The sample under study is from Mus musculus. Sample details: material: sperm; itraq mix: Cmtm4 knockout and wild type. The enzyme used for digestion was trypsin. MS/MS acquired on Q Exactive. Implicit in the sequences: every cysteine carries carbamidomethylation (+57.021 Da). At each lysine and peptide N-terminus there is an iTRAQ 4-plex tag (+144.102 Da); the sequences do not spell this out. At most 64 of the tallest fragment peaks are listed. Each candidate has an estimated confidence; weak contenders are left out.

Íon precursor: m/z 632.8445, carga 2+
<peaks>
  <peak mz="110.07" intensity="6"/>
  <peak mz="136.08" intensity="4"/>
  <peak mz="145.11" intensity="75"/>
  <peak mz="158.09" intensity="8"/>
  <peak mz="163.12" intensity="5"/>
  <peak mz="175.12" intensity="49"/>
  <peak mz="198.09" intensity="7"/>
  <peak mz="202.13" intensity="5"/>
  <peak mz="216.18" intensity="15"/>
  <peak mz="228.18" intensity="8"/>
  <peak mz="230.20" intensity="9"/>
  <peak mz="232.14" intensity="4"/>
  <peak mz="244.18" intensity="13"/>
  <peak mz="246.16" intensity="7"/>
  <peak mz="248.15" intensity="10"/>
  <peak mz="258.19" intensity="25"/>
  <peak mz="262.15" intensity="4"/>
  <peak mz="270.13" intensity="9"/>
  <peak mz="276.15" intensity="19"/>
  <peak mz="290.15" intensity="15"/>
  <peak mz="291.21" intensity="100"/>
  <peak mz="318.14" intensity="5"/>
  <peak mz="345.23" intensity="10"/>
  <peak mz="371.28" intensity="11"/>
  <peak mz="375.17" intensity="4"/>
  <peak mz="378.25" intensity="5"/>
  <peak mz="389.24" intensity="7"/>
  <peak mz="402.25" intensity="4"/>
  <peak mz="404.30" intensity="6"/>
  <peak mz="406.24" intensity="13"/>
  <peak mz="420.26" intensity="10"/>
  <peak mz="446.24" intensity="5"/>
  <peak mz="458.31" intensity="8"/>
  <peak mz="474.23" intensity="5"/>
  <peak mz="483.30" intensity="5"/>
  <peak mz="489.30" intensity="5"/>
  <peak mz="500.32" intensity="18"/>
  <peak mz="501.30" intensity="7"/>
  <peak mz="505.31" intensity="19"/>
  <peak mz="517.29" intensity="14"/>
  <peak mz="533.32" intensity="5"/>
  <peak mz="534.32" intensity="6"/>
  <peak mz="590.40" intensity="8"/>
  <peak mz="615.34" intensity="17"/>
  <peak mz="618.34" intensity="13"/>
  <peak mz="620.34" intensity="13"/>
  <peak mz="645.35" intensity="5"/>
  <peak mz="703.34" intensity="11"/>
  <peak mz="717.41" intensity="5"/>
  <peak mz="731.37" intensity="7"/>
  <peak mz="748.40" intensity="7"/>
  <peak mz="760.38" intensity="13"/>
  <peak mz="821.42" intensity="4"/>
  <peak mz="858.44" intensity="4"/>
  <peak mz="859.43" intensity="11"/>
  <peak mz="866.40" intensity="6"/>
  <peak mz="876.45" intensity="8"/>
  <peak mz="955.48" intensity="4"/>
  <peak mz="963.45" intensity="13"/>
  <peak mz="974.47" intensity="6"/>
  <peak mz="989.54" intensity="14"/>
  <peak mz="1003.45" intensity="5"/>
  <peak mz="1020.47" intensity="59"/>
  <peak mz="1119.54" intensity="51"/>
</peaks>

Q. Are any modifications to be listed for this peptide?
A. No, nothing to report.

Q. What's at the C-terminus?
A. Lysine (K).

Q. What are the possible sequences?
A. MLQQDVDK
Confidence: 99%

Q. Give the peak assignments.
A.
whole tag	145.11
a1	248.15
b1	276.15
y1	291.21
b2	389.24
y2	406.24
a3	489.30
y3	505.31
b3	517.29
y4	620.34
b4	645.35
y5-NH3	731.37
y5	748.40
b5	760.38
y6-H2O	858.44
y6	876.45
b7	974.47
y7	989.54

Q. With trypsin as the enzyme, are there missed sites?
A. No missed cleavages.

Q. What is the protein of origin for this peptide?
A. Outer dynein arm-docking complex subunit 1 (Odad1, Q3UX62), residues 346 to 353.

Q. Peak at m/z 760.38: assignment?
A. What appears at m/z 760.38 is b5, namely the first 5 residues (MLQQD), charge 1+.

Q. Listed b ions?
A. b1, b2, b3, b4, b5 and b7.